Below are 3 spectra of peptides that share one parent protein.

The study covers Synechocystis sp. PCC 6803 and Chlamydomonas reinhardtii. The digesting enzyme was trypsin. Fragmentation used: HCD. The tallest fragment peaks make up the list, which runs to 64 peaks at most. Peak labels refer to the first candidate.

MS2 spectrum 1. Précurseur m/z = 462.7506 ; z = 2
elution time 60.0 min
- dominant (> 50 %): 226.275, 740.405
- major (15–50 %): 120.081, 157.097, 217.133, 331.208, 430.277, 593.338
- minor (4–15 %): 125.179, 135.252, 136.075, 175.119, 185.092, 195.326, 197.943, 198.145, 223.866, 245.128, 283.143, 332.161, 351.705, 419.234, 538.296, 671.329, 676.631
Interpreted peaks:
y1: 175.119
y3: 331.208
y4: 430.277
y5: 593.338
y6: 740.405
y7^2+: 419.234
b2: 185.092
b3: 332.161
a2: 157.097
internal PF-CO: 217.133
internal PF: 245.128
F immonium: 120.081
Y immonium: 136.075
First choice: SPFYVGVR (confidence 0.99)

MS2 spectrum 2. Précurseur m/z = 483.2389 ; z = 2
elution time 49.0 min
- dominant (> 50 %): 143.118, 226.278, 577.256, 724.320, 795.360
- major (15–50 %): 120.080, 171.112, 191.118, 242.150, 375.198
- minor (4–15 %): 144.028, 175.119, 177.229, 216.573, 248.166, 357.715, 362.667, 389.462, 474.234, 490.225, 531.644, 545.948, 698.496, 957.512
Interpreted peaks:
y1: 175.119
y3: 375.198
y4: 490.225
y5: 577.256
y6: 724.320
y6^2+: 362.667
y7: 795.360
b2: 171.112
b3: 242.150
a2: 143.118
precursor-H2O^2+: 474.234
F immonium: 120.080
First choice: GLAFSDAER (confidence 0.99)

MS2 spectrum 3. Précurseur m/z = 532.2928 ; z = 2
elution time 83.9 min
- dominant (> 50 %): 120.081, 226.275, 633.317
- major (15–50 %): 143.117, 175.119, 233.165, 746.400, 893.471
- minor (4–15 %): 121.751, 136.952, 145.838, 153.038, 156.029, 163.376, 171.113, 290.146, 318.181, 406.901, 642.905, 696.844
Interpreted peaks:
y1: 175.119
y2: 290.146
y5: 633.317
y6: 746.400
y7: 893.471
b2: 171.113
b3: 318.181
a2: 143.117
F immonium: 120.081
First choice: GLFITLEDR (confidence 0.99)

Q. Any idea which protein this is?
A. Uncharacterized protein (CHLRE_06g251400v5, A8HYN3, Chlamydomonas reinhardtii).

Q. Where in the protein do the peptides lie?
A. GLAFSDAER (83-91), GLFITLEDR (179-187), SPFYVGVR (262-269).

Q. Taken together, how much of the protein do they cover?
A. Out of 617 residues, 26; that is 4%.